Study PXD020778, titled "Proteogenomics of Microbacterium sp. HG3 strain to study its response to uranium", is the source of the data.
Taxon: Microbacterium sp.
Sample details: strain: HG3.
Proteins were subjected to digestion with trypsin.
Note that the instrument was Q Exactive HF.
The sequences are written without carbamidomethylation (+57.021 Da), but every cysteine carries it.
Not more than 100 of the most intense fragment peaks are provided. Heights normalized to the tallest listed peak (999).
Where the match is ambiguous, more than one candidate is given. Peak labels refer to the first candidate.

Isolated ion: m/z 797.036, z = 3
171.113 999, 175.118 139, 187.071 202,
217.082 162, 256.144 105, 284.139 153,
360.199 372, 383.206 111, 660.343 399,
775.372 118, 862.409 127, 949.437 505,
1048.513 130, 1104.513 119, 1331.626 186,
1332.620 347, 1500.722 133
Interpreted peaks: y(1) at 175.118; y(3) at 360.199; y(6) at 660.343; y(7) at 775.372; y(8) at 862.409; y(9) at 949.437; y(10) at 1048.513; y(12) at 1331.626; b(2) at 171.113; int(AD) at 187.071; int(ES) at 217.082; int(PW-CO) at 256.144; int(PW) at 284.139; int(PWV) at 383.206
Putative IDs:
* AVADESSETPAPWVSSN[Deamidated]GKDGQR | highly likely
PTMs: deamidation on N17
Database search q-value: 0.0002
Residues whose order the peaks leave open: A1-V2, A3-A11, P12-W13, G18-D20, G21-Q22